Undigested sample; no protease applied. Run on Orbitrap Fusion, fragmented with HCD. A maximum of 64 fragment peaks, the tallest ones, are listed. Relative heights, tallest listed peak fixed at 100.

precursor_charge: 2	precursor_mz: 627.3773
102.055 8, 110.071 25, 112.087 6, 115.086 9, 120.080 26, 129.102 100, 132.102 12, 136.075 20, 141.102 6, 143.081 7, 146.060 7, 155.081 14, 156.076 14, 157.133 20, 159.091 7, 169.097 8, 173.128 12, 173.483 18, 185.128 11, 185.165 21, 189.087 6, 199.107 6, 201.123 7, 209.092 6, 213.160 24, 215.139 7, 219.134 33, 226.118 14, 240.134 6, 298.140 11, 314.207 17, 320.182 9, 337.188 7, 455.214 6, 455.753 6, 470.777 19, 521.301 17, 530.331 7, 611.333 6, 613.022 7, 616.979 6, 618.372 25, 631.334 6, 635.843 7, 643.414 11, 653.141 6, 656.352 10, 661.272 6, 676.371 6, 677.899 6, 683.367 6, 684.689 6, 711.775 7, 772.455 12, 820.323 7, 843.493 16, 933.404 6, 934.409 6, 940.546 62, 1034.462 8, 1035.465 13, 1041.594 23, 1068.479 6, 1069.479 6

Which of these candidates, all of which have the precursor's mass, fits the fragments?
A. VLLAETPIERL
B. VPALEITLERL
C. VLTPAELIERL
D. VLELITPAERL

C

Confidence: 0.99
Annotated peaks: 102.055 = Imm-E | 112.087 = Imm-R-17 | 132.102 = y1 | 185.165 = a2 | 213.160 = b2 | 298.140 = int PAE | 314.207 = b3 | 470.777 = y8^2 | 521.301 = y9^2 | 530.331 = y4 | 618.372 = precursor-18^2 | 643.414 = y5 | 772.455 = y6 | 843.493 = y7 | 940.546 = y8 | 1041.594 = y9